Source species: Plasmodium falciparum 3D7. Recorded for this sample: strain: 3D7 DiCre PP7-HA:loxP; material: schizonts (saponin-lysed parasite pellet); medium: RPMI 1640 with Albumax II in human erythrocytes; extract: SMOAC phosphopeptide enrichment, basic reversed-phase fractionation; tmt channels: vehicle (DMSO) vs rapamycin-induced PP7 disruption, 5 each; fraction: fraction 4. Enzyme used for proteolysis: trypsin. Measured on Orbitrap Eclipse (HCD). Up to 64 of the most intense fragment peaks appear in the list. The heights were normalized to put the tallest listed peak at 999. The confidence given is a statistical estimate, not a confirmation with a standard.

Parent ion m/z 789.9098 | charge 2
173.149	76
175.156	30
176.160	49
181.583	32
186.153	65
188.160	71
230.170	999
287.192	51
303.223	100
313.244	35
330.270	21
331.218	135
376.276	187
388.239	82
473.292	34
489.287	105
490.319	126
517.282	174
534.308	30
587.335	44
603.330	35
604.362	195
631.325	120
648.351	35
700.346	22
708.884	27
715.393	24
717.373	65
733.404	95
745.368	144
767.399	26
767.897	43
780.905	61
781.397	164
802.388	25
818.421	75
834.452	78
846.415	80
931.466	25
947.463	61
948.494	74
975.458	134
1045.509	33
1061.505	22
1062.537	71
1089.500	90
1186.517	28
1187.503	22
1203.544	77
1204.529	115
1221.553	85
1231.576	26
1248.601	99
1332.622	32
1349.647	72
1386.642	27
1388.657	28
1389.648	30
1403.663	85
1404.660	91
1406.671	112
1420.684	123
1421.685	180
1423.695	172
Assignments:
mz,ion
376.276,y(1) +K(tmt)
490.319,y(2) +N
604.362,y(3) +N
733.404,y(4) +E
834.452,y(5) +T
948.494,y(6) +N
1062.537,y(7) +N
1248.601,y(9) +GE
331.218,b(1) +(tmt)-T
388.239,b(2) +G
517.282,b(3) +E
631.325,b(4) +N
745.368,b(5) +N
846.415,b(6) +T
975.458,b(7) +E
1089.500,b(8) +N
1203.544,b(9) +N
473.292,y(2)-NH3
587.335,y(3)-NH3
715.393,y(4)-H2O
931.466,y(6)-NH3
1045.509,y(7)-NH3
1231.576,y(9)-NH3
1186.517,b(9)-NH3
303.223,a(1)
489.287,a(3)
603.330,a(4)
717.373,a(5)
818.421,a(6)
947.463,a(7)
1061.505,a(8)
780.905,precursor-H2O^2+
781.397,precursor-NH3^2+
230.170,whole tag
Putative peptide: (tmt)-TGENNTENNK(tmt)
Probability: 99%
PTMs: a TMT 6/10/11-plex tag on the N-terminus and a TMT 6/10/11-plex tag on K10 | Share of listed intensity explained: 68% | Backbone bonds with an ion: 9 of 9 | Source protein: Transcription factor with AP2 domain(S) (PF3D7_0212100, O96201) | Location: 1240-1249 | Organism: Plasmodium falciparum | Precursor neutral mass: 1577.805 Da